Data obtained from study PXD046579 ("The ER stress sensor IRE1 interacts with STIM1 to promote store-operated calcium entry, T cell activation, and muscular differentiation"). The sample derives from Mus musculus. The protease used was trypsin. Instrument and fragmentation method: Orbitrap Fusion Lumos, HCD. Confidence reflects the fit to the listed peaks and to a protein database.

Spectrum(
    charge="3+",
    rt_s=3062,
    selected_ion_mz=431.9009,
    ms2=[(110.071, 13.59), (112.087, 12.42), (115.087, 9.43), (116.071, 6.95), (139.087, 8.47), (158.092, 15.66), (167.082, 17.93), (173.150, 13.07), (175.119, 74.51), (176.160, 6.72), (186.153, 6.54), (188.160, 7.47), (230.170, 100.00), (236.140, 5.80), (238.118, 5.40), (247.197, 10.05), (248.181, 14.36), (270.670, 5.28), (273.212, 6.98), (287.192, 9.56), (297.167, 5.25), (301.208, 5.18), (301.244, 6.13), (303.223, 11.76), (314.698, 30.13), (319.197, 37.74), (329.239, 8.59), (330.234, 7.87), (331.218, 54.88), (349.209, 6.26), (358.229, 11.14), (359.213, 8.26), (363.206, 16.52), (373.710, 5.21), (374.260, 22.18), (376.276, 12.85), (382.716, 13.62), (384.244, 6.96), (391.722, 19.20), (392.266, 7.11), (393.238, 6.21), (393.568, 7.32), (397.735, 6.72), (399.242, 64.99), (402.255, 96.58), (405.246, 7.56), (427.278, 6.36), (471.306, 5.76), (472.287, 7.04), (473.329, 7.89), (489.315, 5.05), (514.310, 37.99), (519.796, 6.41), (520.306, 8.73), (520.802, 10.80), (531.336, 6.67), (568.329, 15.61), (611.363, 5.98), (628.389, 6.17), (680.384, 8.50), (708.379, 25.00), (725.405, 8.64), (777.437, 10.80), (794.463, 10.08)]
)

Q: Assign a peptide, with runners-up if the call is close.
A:
#1 (+229.16)-TAPS(+79.97)PSLRR, high

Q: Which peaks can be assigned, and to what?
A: 112.087: immonium R-NH3 | 158.092: y1-NH3+ | 175.119: y1+ | 230.170: intact tag | 303.223: a1+ | 314.698: y5++ | 331.218: b1+ | 349.209: y6-H3PO4++ | 374.260: a2+ | 384.244: b2-H2O+ | 397.735: y7-H3PO4++ | 399.242: precursor-H3PO4+++ | 402.255: b2+ | 427.278: y3-NH3+ | 514.310: y4-NH3+ | 531.336: y4+ | 568.329: b4-H3PO4+ | 611.363: y5-NH3+ | 628.389: y5+ | 794.463: y7-H3PO4+

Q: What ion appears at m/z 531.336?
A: At m/z 531.336 the ion is y4+, which denotes the last 4 residues (SLRR), charge 1+.

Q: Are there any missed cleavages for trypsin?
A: The count is 1, after R8.

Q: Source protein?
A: Shugoshin 2A (Sgo2a, Q7TSY8), residues 250 to 258.